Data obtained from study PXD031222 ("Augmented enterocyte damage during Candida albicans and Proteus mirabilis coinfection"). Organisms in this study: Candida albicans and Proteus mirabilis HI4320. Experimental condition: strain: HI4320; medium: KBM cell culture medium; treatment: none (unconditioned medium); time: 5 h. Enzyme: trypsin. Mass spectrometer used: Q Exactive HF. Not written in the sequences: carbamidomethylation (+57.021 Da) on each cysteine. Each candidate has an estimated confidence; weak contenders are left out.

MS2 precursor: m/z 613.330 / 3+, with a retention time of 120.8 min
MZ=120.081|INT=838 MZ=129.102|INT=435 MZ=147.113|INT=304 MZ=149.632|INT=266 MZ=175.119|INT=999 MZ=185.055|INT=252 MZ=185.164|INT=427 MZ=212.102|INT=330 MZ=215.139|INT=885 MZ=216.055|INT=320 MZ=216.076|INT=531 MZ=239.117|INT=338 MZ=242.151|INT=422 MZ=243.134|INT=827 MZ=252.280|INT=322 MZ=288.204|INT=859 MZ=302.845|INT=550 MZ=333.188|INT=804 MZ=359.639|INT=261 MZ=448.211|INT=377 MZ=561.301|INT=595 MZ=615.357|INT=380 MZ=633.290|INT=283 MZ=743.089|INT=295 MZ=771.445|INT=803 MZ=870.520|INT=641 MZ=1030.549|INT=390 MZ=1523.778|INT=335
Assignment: LQQTTHVLENLLDSAR, probability 0.90
Mods: none; Monoisotopic mass: 1836.9694 Da; Organism: Proteus mirabilis
Interpreted peaks: 175.12 is y1+, 242.15 is b2+, 333.19 is y3+, 448.21 is y4+, 561.30 is y5+, 1030.55 is y9+